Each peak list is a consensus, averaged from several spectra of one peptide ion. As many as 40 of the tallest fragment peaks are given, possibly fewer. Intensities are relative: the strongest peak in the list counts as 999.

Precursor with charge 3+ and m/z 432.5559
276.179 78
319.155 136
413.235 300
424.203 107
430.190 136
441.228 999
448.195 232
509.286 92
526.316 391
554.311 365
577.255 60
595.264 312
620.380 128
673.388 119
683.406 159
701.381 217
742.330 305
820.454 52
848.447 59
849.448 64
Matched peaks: 319.155 [y(3)], 448.195 [y(4)], 595.264 [y(5)], 742.330 [y(6)], 441.228 [b(3)], 554.311 [b(4)], 701.381 [b(5)], 848.447 [b(6)], 430.190 [y(4)-H2O], 577.255 [y(5)-H2O], 424.203 [b(3)-NH3], 276.179 [a(2)], 413.235 [a(3)], 526.316 [a(4)], 673.388 [a(5)], 820.454 [a(6)], 849.448 [b(6) M+1]
Putative peptide: RFHIFFEDGK
Certainty: 0.99
Modified residues: none | Elemental formula: C62H86N16O15 | Monoisotopic mass: 1294.6459 Da | Cleavages seen: 5 of 9

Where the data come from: Sampled organism(s): Zea mays. The technique used to fragment the peptides was CID.